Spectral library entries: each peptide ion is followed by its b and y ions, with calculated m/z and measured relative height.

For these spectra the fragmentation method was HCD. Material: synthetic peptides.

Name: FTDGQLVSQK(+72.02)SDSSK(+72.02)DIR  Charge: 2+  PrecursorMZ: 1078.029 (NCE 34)
BEGIN PEAKS
175.119 <36> <y1>
249.123 <23> <b2>
288.203 <72> <y2>
777.410 <46> <y6>
979.469 <35> <y8>
1179.585 <31> <y9>
1394.676 <100> <y11>
1493.744 <64> <y12>
END PEAKS

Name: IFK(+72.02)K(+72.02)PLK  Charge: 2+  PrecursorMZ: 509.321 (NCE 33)
BEGIN PEAKS
147.113 <30> <y1>
260.197 <9> <y2>
261.160 <10> <b2>
357.250 <100> <y3>
379.245 <5> <y5(2+)>
452.779 <33> <y6(2+)>
461.276 <13> <b3>
557.366 <59> <y4>
661.392 <3> <b4>
757.482 <92> <y5>
904.550 <94> <y6>
END PEAKS

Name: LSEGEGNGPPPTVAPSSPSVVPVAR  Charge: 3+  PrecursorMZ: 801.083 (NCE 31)
BEGIN PEAKS
175.119 <28> <y1>
201.123 <16> <b2>
246.156 <16> <y2>
271.176 <2> <y5(2+)>
330.166 <17> <b3>
387.187 <3> <b4>
412.753 <17> <y8(2+)>
442.277 <39> <y4>
456.269 <7> <y9(2+)>
516.230 <12> <b5>
541.346 <13> <y5>
548.311 <36> <y11(2+)>
583.830 <22> <y12(2+)>
640.414 <9> <y6>
687.294 <2> <b7>
727.446 <21> <y7>
744.316 <9> <b8>
780.941 <4> <y16(2+)>
824.499 <100> <y8>
829.467 <13> <y17(2+)>
841.369 <9> <b9>
857.978 <2> <y18(2+)>
911.531 <25> <y9>
943.510 <2> <y20(2+)>
998.563 <29> <y10>
1095.616 <94> <y11>
1136.522 <9> <b12>
1144.579 <11> <y24(2+)>
1166.653 <25> <y12>
1235.590 <3> <b13>
1306.627 <15> <b14>
1366.769 <2> <y14>
1490.712 <1> <b16>
END PEAKS